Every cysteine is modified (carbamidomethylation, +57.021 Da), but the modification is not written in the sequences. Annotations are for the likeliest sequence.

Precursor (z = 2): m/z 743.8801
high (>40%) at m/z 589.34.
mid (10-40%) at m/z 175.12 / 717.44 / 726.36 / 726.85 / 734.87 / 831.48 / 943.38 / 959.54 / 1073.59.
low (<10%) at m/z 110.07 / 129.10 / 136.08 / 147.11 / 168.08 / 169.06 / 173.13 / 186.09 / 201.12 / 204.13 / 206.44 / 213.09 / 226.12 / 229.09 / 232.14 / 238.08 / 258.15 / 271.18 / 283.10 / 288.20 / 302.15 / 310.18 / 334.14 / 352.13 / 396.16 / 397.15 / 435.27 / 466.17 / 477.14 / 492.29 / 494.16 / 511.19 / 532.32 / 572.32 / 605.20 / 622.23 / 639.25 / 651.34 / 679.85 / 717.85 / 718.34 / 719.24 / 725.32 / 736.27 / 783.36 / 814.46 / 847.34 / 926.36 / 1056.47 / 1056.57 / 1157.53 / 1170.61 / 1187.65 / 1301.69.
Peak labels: y1 = 175.12, y2 = 288.20, y3 = 435.27, y4 = 492.29, y5 = 589.34, y6 = 717.44, y7 = 831.48, y8 = 959.54, y9 = 1073.59, y11 2+ = 651.34, y12 2+ = 679.85, b2 = 186.09, y2-NH3 = 271.18, y5-NH3 = 572.32, y7-NH3 = 814.46, y9-NH3 = 1056.57, y10-NH3 = 1170.61, b2-H2O = 168.08, b2-NH3 = 169.06, b3-NH3 = 283.10, b4-H2O = 396.16, b4-NH3 = 397.15, b5-NH3 = 511.19, b6-NH3 = 639.25, precursor-H2O 2+ = 734.87, int NN = 229.09, int PGF = 302.15
Best match: QGNNNQNKPGFLR - almost certain
Elemental formula: C62H99N23O20
Calculated mass: 1485.7437 Da
Precursor mass error: +1.3 ppm
Matched intensity: 60%
Bonds covered: 11 of 12
Protein: RNA-binding protein 27 (RBM27, Q9P2N5)
Position in protein: 581-593
Observed mass: 1485.746 Da
Order not shown by the fragments: none

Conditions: The sample was taken from Homo sapiens. Conditions of this sample: clinical group: histologically normal; time: adult; material: CD8+ T cells; extract: SDS-PAGE gel protein fractionation; method: gel fractionation, LTQ Orbitrap Elite; fraction: 06. Cleaved with trypsin. Fragmentation | HCD.